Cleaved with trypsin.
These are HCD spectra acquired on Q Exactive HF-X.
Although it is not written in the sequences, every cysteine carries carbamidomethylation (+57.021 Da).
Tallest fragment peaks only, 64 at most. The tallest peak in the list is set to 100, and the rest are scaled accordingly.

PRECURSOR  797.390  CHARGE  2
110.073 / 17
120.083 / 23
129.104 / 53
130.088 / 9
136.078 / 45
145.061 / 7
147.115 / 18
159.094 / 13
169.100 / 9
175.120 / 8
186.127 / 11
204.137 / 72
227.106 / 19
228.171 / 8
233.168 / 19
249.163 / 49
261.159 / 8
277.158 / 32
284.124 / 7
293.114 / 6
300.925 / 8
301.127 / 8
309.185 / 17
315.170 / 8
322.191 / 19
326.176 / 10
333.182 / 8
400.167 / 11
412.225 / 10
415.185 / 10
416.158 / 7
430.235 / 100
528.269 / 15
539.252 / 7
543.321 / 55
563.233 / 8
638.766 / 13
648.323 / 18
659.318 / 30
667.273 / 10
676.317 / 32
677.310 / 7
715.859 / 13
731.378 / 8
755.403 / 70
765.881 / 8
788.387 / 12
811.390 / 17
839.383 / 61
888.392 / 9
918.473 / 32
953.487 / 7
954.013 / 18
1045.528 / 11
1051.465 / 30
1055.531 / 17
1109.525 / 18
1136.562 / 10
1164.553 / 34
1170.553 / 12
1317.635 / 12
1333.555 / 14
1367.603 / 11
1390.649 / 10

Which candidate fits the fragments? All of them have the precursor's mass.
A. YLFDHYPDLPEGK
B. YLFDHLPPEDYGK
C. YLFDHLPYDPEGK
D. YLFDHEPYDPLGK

Best fit: A

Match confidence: very high, 99%
Fragment annotation:
  110.073 imm. H
  120.083 imm. F
  129.104 y1-H2O
  130.088 y1-NH3
  136.078 imm. Y
  147.115 y1
  186.127 y2-H2O
  204.137 y2
  227.106 int(PE)
  249.163 a2
  277.158 b2
  315.170 y3-H2O
  326.176 int(PDL)
  333.182 y3
  400.167 int(FDH)
  412.225 y4-H2O
  430.235 y4
  528.269 y9 2+
  539.252 b4
  543.321 y5
  563.233 int(FDHY)
  648.323 a5
  659.318 y11 2+
  676.317 b5
  715.859 y12 2+
  755.403 y7
  788.387 parent-H2O 2+
  811.390 a6
  839.383 b6
  918.473 y8
  1051.465 b8
  1055.531 y9
  1136.562 a9
  1164.553 b9
  1170.553 y10
  1317.635 y11
  1390.649 b11